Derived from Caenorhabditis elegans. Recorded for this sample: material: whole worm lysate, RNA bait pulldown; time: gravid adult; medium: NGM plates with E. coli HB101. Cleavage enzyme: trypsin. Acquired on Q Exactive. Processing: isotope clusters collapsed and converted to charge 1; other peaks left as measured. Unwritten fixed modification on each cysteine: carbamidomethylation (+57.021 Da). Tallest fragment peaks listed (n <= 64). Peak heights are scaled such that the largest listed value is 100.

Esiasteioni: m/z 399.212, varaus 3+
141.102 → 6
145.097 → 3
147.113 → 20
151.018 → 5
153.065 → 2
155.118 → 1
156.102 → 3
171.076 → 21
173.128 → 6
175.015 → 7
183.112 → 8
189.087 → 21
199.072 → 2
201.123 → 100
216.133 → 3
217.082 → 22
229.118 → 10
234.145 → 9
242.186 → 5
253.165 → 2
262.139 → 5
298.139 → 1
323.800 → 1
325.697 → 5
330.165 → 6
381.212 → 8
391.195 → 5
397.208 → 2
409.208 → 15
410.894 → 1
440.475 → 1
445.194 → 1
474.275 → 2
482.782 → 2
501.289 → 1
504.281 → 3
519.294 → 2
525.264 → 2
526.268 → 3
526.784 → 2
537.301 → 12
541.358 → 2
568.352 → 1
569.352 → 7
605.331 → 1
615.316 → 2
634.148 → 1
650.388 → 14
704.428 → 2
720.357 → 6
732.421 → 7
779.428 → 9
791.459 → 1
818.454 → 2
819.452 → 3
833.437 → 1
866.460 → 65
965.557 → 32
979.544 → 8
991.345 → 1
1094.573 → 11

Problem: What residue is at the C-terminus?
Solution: Lysine (K)

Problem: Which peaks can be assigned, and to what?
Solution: y1+ +K 147.11, y2+ +D 262.14, y3+ +F 409.21, y4+ +K 537.30, y5+ +I 650.39, y5++ 325.70, y6+ +E 779.43, y7+ +S 866.46, y8+ +L 979.54, y9+ +D 1094.57, b2+ +TD 217.08, b3+ +L 330.17, b9++ 525.26, y3-H2O+ 391.20, y4-H2O+ 519.29, y6-H2O++ 381.21, b2-H2O+ 199.07, a2+ 189.09, internal-LS-CO 173.13, internal-LS-H2O 183.11, internal-LS 201.12, internal-DL 229.12, internal-IK 242.19, internal-DLSE 445.19, internal-IKFD 504.28

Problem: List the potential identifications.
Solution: {"TDLSEIKFDK": 0.99}

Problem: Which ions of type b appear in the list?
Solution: b2, b3 and b9.

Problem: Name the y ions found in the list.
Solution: y1, y2, y3, y4, y5, y6, y7, y8 and y9.

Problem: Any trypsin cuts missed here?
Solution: 1 skipped, after K7.

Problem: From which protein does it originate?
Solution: Vitellogenin-3 (vit-3, Q9N4J2), residues 1032 to 1041 (other genes whose proteins hold it: 2).